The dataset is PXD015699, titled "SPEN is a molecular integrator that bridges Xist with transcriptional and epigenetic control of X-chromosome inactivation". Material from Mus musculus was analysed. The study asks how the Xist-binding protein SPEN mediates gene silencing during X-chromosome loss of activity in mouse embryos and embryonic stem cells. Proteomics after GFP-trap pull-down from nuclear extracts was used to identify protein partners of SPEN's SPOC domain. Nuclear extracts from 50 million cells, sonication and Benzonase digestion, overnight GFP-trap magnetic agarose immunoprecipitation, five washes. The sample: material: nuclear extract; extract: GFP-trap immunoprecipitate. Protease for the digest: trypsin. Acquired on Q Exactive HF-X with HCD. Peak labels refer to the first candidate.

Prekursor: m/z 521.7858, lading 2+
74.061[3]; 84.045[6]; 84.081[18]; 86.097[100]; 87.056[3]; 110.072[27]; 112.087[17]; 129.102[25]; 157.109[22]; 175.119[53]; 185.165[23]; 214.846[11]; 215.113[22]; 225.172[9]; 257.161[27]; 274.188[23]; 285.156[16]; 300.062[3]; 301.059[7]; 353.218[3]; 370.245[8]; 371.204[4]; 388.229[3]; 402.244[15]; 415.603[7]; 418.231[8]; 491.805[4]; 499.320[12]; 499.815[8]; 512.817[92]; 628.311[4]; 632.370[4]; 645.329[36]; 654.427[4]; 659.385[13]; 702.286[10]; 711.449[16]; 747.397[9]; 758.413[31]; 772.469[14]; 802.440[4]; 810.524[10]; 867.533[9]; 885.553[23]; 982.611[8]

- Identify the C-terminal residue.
  R = arginine.

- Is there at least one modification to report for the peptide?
  No.

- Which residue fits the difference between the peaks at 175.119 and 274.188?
  The gap equals 99.069 and corresponds to valine (V), which has a residue mass of 99.068.

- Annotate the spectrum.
  y(1) +R (175.119) | y(2) +V (274.188) | y(4) +GA (402.244) | y(6) +NE (645.329) | y(7) +L (758.413) | b(4) (285.156) | y(1)-18 (157.109) | y(2)-17 (257.161) | y(6)-17 (628.311) | a(2) (87.056) | imm. E-18 (84.045) | imm. L/I (86.097) | imm. R-17 (112.087)

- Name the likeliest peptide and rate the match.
    GGGLLNEGAVR | almost certain

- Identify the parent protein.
  Transcription factor AP-2, gamma (Tfap2c, A2APA8), residues 27 to 37.